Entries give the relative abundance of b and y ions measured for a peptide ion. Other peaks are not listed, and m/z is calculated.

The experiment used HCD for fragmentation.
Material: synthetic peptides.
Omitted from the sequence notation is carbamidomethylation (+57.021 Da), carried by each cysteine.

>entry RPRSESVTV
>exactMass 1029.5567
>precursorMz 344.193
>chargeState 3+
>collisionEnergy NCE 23
m/e | RA | ion
----- | ----- | -----
118.09 | 31 | y1
219.13 | 10 | y2
313.67 | 4 | b5(2+)
357.19 | 37 | b6(2+)
406.72 | 70 | b7(2+)
457.25 | 100 | b8(2+)
713.37 | 1 | b6
812.44 | 3 | b7

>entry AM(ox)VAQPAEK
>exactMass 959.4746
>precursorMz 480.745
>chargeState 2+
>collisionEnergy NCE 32
m/e | RA | ion
----- | ----- | -----
147.11 | 12 | y1
219.08 | 71 | b2
276.16 | 10 | y2
318.15 | 18 | b3
347.19 | 3 | y3
389.19 | 5 | b4
444.25 | 94 | y4
572.30 | 8 | y5
643.34 | 61 | y6
742.41 | 100 | y7

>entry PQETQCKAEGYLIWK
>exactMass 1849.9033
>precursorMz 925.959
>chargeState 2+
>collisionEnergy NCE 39
m/e | RA | ion
----- | ----- | -----
147.11 | 42 | y1
226.12 | 100 | b2
333.19 | 79 | y2
355.16 | 54 | b3
446.28 | 7 | y3
456.21 | 19 | b4
584.27 | 15 | b5
872.39 | 10 | b7
943.43 | 6 | b8
1072.47 | 7 | b9

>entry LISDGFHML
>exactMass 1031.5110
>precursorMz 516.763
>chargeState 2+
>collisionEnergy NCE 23
m/e | RA | ion
----- | ----- | -----
132.10 | 8 | y1
227.18 | 32 | b2
314.21 | 3 | b3
400.20 | 3 | y3
719.32 | 6 | y6
806.35 | 100 | y7
919.43 | 8 | y8

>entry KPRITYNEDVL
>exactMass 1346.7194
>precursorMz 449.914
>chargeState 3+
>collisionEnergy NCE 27
m/e | RA | ion
----- | ----- | -----
132.10 | 33 | y1
231.17 | 2 | y2
380.23 | 1 | b6(2+)
437.25 | 6 | b7(2+)
501.77 | 13 | b8(2+)
559.29 | 100 | b9(2+)
596.39 | 1 | b5
608.82 | 18 | b10(2+)
759.45 | 2 | b6
873.49 | 2 | b7
1002.54 | 1 | b8
1117.56 | 14 | b9

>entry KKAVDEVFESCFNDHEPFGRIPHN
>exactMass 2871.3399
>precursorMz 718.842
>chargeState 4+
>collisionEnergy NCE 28
m/e | RA | ion
----- | ----- | -----
129.10 | 100 | b2(2+)
133.06 | 75 | y1
257.20 | 7 | b2
270.12 | 6 | y2
336.19 | 5 | b6(2+)
367.17 | 27 | y3
385.72 | 17 | b7(2+)
427.30 | 8 | b4
459.26 | 10 | b8(2+)
469.25 | 22 | y8(2+)
523.78 | 16 | b9(2+)
527.25 | 6 | y13(3+)
542.33 | 8 | b5
567.30 | 10 | b10(2+)
580.60 | 10 | y14(3+)
602.30 | 16 | y10(2+)
609.61 | 12 | y15(3+)
652.62 | 11 | y16(3+)
659.82 | 11 | y11(2+)
671.37 | 33 | b6
701.64 | 18 | y17(3+)
716.84 | 17 | y12(2+)
770.44 | 54 | b7
790.37 | 35 | y13(2+)
835.38 | 8 | b14(2+)
868.42 | 8 | b22(3+)
870.39 | 23 | y14(2+)
913.91 | 78 | y15(2+)
914.10 | 9 | b23(3+)
915.42 | 20 | y23(3+)
917.51 | 9 | b8
937.50 | 39 | y8
978.43 | 52 | y16(2+)
1046.55 | 11 | b9
1051.96 | 43 | y17(2+)

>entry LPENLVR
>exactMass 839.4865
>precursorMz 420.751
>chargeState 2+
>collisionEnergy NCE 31
m/e | RA | ion
----- | ----- | -----
175.12 | 5 | y1
211.14 | 4 | b2
274.19 | 3 | y2
340.19 | 1 | b3
364.21 | 100 | y6(2+)
387.27 | 3 | y3
454.23 | 1 | b4
501.31 | 20 | y4
630.36 | 29 | y5
727.41 | 28 | y6

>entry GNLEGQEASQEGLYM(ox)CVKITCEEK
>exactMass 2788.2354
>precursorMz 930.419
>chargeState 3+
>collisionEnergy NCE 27
m/e | RA | ion
----- | ----- | -----
147.11 | 17 | y1
172.07 | 91 | b2
276.16 | 18 | y2
285.16 | 48 | b3
414.20 | 15 | b4
565.23 | 19 | y4
666.28 | 38 | y5
738.83 | 18 | y11(2+)
823.88 | 50 | y13(2+)
888.40 | 34 | y14(2+)
907.46 | 30 | y7
995.95 | 67 | y16(2+)
1031.47 | 90 | y17(2+)
1095.99 | 54 | y18(2+)
1160.02 | 23 | y19(2+)
1166.55 | 31 | y9
1188.53 | 100 | y20(2+)
1253.05 | 38 | y21(2+)
1313.59 | 22 | y10
1313.60 | 22 | b13
1476.65 | 17 | y11

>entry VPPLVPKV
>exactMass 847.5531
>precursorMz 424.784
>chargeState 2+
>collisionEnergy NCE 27
m/e | RA | ion
----- | ----- | -----
118.09 | 3 | y1
197.13 | 24 | b2
246.18 | 3 | y2
294.18 | 1 | b3
326.72 | 15 | y6(2+)
343.23 | 53 | y3
366.24 | 2 | b7(2+)
375.25 | 100 | y7(2+)
407.27 | 12 | b4
442.30 | 5 | y4
506.33 | 2 | b5
555.39 | 2 | y5
603.39 | 1 | b6
652.44 | 55 | y6
731.48 | 1 | b7
749.49 | 8 | y7

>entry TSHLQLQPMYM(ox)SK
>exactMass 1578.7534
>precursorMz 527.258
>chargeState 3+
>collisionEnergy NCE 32
m/e | RA | ion
----- | ----- | -----
147.11 | 8 | y1
189.09 | 1 | b2
234.14 | 7 | y2
284.15 | 9 | b5(2+)
326.15 | 13 | b3
340.69 | 15 | b6(2+)
381.18 | 12 | y3
386.67 | 35 | y6(2+)
404.72 | 5 | b7(2+)
439.23 | 15 | b4
453.25 | 1 | b8(2+)
518.77 | 1 | b9(2+)
544.24 | 26 | y4
567.29 | 67 | b5
675.28 | 15 | y5
680.37 | 31 | b6
696.34 | 2 | y11(2+)
772.34 | 100 | y6
808.43 | 8 | b7

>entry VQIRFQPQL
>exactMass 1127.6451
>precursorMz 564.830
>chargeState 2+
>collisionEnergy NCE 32
m/e | RA | ion
----- | ----- | -----
132.10 | 3 | y1
228.13 | 20 | b2
260.16 | 4 | y2
322.70 | 1 | b5(2+)
357.21 | 29 | y3
386.73 | 12 | b6(2+)
435.25 | 5 | b7(2+)
497.32 | 8 | b4
499.28 | 2 | b8(2+)
644.39 | 8 | b5
772.45 | 100 | b6
788.44 | 6 | y6
869.50 | 1 | b7
901.53 | 19 | y7
997.56 | 7 | b8
1029.58 | 3 | y8

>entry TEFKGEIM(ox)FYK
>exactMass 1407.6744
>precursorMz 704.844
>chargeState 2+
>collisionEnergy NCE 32
m/e | RA | ion
----- | ----- | -----
147.11 | 24 | y1
231.10 | 100 | b2
310.18 | 31 | y2
378.17 | 13 | b3
457.24 | 18 | y3
476.73 | 7 | b8(2+)
506.26 | 2 | b4
516.27 | 20 | y8(2+)
550.26 | 1 | b9(2+)
563.28 | 3 | b5
589.80 | 30 | y9(2+)
604.28 | 10 | y4
654.32 | 3 | y10(2+)
692.33 | 8 | b6
717.36 | 11 | y5
805.41 | 10 | b7
846.41 | 5 | y6
903.43 | 65 | y7
952.44 | 7 | b8
1031.52 | 17 | y8
1099.51 | 3 | b9
1178.59 | 12 | y9
1262.58 | 1 | b10